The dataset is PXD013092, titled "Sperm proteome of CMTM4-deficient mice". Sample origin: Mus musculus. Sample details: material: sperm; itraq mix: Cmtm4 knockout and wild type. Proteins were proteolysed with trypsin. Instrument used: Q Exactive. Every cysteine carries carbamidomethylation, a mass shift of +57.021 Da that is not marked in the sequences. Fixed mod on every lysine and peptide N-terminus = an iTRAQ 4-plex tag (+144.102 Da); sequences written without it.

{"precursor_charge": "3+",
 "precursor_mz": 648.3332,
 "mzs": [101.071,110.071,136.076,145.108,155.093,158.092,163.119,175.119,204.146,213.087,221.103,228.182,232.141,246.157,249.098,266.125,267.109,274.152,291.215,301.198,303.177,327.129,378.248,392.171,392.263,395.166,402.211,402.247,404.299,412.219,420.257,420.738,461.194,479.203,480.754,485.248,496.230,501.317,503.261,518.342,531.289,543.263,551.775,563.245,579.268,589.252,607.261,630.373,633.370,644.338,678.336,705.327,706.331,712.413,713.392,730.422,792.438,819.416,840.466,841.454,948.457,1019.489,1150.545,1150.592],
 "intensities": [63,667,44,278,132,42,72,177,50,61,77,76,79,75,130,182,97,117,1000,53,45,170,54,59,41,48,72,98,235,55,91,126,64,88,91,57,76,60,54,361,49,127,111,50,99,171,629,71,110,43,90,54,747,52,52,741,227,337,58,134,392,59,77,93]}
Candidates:
1) SCSQVLEHQPDNIK [0.99]
Modifications: only the fixed ones; Monoisotopic mass: 1941.9822 Da; Explained intensity: 76%; Backbone bonds with an ion: 13 of 13; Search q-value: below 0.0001; Protein's organism: Mus musculus; Measured neutral mass: 1941.978 Da; Stretches of unproven order: none
Marked peaks:
291.22 → y1
404.30 → y2
518.34 → y3
633.37 → y4
730.42 → y5
232.14 → b1
392.17 → b2
479.20 → b3
607.26 → b4
706.33 → b5
819.42 → b6
948.46 → b7
543.26 → b8^2
501.32 → y3-17
712.41 → y5-18
713.39 → y5-17
840.47 → y6-18
841.45 → y6-17
420.74 → y6-18^2
461.19 → b3-18
589.25 → b4-18
204.15 → a1
579.27 → a4
678.34 → a5
213.09 → int(PD)
249.10 → int(EH-18)
266.13 → int(HQ)
267.11 → int(EH)
327.13 → int(PDN)
395.17 → int(EHQ)
101.07 → immonium Q
110.07 → immonium H
145.11 → whole tag